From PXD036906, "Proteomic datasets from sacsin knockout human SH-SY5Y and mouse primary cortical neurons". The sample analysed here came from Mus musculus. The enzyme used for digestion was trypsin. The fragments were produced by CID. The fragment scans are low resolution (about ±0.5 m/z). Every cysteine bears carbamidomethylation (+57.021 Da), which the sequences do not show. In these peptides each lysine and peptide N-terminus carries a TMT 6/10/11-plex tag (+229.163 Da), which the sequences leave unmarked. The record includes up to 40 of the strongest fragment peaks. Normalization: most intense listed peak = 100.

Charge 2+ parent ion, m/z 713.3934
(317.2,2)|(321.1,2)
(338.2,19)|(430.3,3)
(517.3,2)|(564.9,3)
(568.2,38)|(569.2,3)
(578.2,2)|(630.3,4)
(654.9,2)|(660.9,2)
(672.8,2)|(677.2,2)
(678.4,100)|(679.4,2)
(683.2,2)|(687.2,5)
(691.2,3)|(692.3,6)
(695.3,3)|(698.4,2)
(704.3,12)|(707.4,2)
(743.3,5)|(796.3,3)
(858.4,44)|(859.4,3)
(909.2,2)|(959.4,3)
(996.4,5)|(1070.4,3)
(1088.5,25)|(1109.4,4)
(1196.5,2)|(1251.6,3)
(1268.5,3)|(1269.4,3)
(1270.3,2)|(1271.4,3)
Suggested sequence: SLSLLDTEYR (prob. 0.99)
Chemical formula: C60[13C]4H105N14[15N]O21
Calculated mass: 1424.7714 Da
Precursor mass error: +0.6 ppm
Matched intensity: 55%
Bond coverage: 9 of 9
Protein match: Immunoglobulin superfamily member 21 (Igsf21, Q7TNR6)
Position in protein: 228-237
Organism: Mus musculus
Measured neutral mass: 1424.772 Da
Ions assigned:
* 338.2 = y2
* 568.2 = y4
* 683.2 = y5
* 796.3 = y6
* 996.4 = y8
* 1109.4 = y9
* 317.2 = b1
* 430.3 = b2
* 517.3 = b3
* 630.3 = b4
* 743.3 = b5
* 858.4 = b6
* 959.4 = b7
* 1088.5 = b8
* 1251.6 = b9
* 321.1 = y2-NH3
* 1070.4 = b8-H2O
* 704.3 = p-H2O^2
* 569.2 = y4 isotope
* 859.4 = b6 isotope